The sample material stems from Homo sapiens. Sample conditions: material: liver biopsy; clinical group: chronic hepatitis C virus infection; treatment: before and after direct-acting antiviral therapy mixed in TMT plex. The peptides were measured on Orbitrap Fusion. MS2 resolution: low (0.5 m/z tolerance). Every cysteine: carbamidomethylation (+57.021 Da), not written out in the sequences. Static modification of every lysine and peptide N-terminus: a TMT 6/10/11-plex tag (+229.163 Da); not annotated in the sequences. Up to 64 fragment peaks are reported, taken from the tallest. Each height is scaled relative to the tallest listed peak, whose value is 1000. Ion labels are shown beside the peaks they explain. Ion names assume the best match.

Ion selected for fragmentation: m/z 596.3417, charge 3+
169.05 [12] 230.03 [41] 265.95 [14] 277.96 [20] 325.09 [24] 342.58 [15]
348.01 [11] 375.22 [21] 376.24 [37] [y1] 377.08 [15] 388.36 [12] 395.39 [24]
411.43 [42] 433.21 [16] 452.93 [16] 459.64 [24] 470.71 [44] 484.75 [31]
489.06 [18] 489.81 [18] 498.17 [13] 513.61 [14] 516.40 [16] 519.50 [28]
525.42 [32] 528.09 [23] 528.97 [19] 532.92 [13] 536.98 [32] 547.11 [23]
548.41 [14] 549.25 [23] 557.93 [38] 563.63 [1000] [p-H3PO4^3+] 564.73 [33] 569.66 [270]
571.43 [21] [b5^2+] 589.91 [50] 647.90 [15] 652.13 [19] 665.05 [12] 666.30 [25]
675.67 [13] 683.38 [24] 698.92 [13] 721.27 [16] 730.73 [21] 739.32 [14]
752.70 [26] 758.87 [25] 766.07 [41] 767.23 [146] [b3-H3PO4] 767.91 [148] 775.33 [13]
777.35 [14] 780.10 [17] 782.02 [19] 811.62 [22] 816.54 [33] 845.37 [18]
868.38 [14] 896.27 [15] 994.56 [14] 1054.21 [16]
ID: T[+79.9663]KPEFNVGK 45%; or anything else 55%
Neutral mass: 1786.003 Da